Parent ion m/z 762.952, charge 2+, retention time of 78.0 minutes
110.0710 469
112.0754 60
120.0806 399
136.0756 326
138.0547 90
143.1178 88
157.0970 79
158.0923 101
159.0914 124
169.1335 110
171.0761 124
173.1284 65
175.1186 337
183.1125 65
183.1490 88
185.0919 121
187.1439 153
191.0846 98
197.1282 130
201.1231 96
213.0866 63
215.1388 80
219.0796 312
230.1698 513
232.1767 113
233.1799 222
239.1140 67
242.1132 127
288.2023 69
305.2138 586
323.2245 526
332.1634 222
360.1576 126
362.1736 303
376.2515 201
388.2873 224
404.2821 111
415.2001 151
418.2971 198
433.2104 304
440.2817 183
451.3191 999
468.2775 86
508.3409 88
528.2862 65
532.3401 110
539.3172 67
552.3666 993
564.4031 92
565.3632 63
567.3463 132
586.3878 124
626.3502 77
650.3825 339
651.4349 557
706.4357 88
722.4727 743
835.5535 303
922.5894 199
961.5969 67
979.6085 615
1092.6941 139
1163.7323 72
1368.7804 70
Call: TLM[+15.9949]ALGSLAVTK[+304.2071] (confident, 99%)
Modifications: oxidation on M3 and a TMTpro tag on K12
Elemental formula: C61[13C]7H122N14[15N]2O20S
Share of listed intensity explained: 54%
Backbone bonds with an ion: 10 of 11
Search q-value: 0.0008
Protein match: Transgelin (TAGLN, Q01995)
Protein positions: 129-140
Protein's organism: Homo sapiens
Observed mass: 1523.889 Da
Residues the ladder does not order: T1-L2
What each peak is: 173.1284 internal SL-CO | 183.1125 internal SL-H2O | 187.1439 a2+ | 191.0846 internal M[+15.9949]A-CO | 197.1282 b2-H2O+ | 201.1231 internal SL | 215.1388 b2+ | 219.0796 internal M[+15.9949]A | 305.2138 tag ion | 332.1634 internal LM[+15.9949]A | 362.1736 b3+ | 415.2001 b4-H2O+ | 433.2104 b4+ | 451.3191 y1+ | 528.2862 b5-H2O+ | 539.3172 b6-CH4SO+ | 552.3666 y2+ | 626.3502 b7-CH4SO+ | 651.4349 y3+ | 722.4727 y4+ | 835.5535 y5+ | 922.5894 y6+ | 961.5969 y7-H2O+ | 979.6085 y7+ | 1092.6941 y8+ | 1163.7323 y9+

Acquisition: Sample source (organism): Homo sapiens. Digestion enzyme: trypsin. Instrument used: Orbitrap Exploris 480. Fragmentation used: HCD.